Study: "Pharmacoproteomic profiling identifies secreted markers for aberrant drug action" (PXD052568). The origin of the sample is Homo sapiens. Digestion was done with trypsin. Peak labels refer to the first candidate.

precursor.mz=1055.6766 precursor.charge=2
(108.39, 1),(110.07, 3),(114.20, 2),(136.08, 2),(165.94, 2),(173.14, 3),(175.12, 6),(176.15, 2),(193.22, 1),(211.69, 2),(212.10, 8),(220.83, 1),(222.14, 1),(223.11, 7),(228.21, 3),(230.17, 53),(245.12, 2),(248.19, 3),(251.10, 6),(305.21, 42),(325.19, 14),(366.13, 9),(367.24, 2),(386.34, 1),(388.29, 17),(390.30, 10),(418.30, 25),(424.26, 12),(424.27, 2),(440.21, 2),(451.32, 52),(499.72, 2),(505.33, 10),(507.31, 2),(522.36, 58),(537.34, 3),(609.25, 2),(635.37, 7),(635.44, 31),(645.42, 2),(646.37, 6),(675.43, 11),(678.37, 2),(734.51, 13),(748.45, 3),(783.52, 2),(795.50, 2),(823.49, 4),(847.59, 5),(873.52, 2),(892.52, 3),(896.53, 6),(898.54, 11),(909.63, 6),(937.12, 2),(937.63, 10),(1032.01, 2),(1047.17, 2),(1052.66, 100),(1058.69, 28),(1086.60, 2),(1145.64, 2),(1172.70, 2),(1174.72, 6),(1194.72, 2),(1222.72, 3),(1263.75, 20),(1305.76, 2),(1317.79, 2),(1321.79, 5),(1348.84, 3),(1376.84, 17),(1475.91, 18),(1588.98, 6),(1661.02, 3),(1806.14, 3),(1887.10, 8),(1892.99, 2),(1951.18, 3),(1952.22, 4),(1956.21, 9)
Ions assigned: b4 (1052.66), y2 (522.36), y1 (451.32), tag ion (305.21), y3 (635.44), y7 (1058.69), b1 (418.30), b6 (1263.75), b8 (1475.91), b7 (1376.84), int(PNI) (325.19), y4 (734.51), int(PNIV) (424.26), b3 (937.63), a1 (390.30), b2 (505.33), int(PN) (212.10), int(SK[TMTpro]D) (635.37), b9 (1588.98), a3 (909.63), y5 (847.59), a7 (1348.84), int(PNIVI) (537.34), precursor-NH3++ (1047.17), int(DPNI) (440.21)
Top hit: [TMTpro]-LSK[TMTpro]DPNIVIAK[TMTpro] - firm
PTMs: a TMTpro tag on the N-terminus, a TMTpro tag on K3 and a TMTpro tag on K11
Chemical formula: C78[13C]21H171N17[15N]6O25
Theoretical neutral mass: 2109.3343 Da
Precursor error: +2.1 ppm
Share of listed intensity explained: 67%
Protein: Protein disulfide-isomerase A3 (PDIA3, P30101)
Location: 423-433
Organism: Homo sapiens
Residues whose order the peaks leave open: P5-N6